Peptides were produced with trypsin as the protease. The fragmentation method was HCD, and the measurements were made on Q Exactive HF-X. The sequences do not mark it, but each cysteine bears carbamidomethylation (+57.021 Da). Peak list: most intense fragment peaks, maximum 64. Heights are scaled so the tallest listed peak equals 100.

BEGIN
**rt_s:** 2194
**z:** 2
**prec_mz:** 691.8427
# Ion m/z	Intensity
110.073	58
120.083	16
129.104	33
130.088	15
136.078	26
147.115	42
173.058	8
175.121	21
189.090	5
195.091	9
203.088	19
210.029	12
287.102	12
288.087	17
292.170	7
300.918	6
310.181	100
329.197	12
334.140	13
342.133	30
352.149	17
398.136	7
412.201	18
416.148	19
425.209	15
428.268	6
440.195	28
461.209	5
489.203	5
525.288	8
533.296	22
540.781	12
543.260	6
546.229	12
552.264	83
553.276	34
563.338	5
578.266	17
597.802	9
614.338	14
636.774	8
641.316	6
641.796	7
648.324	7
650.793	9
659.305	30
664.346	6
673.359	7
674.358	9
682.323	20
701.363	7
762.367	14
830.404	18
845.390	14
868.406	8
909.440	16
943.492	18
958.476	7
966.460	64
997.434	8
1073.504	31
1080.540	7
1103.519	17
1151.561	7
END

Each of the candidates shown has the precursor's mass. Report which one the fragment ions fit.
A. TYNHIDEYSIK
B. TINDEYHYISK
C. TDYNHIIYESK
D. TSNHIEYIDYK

D fits best. For the b and y ions, the match counts are 2 for A, 2 for B, 2 for C and 16 for D.

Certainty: 99%
Peak labels:
310.181	y2
110.073	imm H
147.115	y1
553.276	b5
129.104	y1-H2O
1073.504	b9
440.195	b4
136.078	imm Y
682.323	b6
943.492	y7
412.201	a4
830.404	y6
425.209	y3
130.088	y1-NH3
845.390	b7
540.781	y8++
597.802	y9++
525.288	a5
701.363	y5
292.170	y2-H2O
958.476	b8
543.260	internal HIEY
641.316	y10++
189.090	b2